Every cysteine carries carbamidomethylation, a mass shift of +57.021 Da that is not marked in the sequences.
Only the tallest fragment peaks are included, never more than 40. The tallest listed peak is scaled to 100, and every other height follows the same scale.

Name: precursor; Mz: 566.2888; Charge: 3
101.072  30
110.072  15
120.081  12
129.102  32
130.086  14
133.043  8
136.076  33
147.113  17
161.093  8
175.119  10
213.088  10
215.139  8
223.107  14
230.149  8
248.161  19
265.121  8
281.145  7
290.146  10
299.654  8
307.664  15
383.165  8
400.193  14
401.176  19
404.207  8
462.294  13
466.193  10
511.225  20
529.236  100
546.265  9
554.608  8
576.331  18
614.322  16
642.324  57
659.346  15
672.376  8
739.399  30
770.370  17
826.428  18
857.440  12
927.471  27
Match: ERDQLQTSYNTLTK (0.70); alternatively ERDQLQTSYNTITK (0.25)
Precursor neutral mass: 1695.845 Da
Identified fragments, taking the likeliest candidate: y1 (147.113) | y2 (248.161) | y4 (462.294) | y5 (576.331) | y6 (739.399) | y7 (826.428) | y8 (927.471) | b3 (401.176) | b4 (529.236) | b4²⁺ (265.121) | b5 (642.324) | b6 (770.370) | y1-H2O (129.102) | y1-NH3 (130.086) | y2-H2O (230.149) | b3-H2O (383.165) | b4-H2O (511.225) | a5 (614.322) | TL internal (215.139) | RDQ internal (400.193) | TSYN internal (466.193) | immonium Q (101.072) | immonium Y (136.076)

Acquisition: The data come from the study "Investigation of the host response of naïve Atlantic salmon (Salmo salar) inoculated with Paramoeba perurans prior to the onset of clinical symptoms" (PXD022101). The biological material was derived from Salmo salar. Naive Atlantic salmon were challenged with the amoeba Paramoeba perurans, the cause of amoebic gill disease, and gill and serum were sampled from unchallenged controls and at 2, 3, 4, 7, 9, 11 and 14 days post-inoculation (four fish per timepoint). Label-free proteomics compared each timepoint with naive controls to characterise the early host immune response. This deposit holds serum runs only. Proteolysis was carried out with trypsin. Note that the data were acquired on Q Exactive with HCD fragmentation.